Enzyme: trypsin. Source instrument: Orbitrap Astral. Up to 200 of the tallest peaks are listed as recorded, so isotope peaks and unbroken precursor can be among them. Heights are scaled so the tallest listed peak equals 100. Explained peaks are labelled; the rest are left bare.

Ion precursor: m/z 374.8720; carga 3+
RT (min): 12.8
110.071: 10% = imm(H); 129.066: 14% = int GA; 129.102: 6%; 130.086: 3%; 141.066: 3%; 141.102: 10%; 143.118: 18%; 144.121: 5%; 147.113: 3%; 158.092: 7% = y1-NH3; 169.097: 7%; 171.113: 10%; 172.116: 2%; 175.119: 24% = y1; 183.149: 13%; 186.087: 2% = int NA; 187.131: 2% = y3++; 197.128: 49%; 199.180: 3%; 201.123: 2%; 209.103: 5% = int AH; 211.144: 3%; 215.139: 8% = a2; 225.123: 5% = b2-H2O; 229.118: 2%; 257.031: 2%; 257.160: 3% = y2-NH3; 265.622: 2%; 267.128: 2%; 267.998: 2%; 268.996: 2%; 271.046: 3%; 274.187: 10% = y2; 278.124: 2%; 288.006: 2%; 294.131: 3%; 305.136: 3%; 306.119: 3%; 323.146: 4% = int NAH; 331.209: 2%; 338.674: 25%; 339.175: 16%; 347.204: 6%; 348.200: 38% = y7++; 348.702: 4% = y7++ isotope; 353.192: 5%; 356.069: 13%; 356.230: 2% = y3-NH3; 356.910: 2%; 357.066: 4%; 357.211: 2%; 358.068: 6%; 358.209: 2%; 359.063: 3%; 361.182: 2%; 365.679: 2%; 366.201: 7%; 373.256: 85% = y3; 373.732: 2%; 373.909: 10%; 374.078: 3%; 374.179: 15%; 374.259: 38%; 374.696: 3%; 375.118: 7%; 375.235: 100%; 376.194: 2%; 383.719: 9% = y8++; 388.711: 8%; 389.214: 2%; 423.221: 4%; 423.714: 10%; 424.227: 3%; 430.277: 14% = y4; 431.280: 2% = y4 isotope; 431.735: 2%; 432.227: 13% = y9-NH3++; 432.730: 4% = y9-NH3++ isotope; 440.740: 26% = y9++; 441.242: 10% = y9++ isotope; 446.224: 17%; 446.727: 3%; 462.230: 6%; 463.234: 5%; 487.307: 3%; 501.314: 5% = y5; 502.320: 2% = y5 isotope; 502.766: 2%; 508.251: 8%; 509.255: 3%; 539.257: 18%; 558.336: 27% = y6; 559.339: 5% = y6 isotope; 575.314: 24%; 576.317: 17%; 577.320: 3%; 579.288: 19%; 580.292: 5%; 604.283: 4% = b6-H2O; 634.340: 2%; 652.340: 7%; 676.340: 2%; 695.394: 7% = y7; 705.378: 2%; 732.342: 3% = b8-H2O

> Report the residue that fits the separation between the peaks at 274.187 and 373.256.
The step is 99.069; valine (V) has residue mass 99.068 and matches it.

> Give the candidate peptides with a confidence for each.
1. EINAHGAGVVR 99%

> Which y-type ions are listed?
y1, y2, y3, y4, y5, y6, y7, y8 and y9.

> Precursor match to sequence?
theoretical_mz=374.8720; error=0.0 ppm.

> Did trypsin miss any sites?
Zero missed sites.

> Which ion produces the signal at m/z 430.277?
The annotation at m/z 430.277 is y4, which stands for the last 4 residues (GVVR), charge 1+.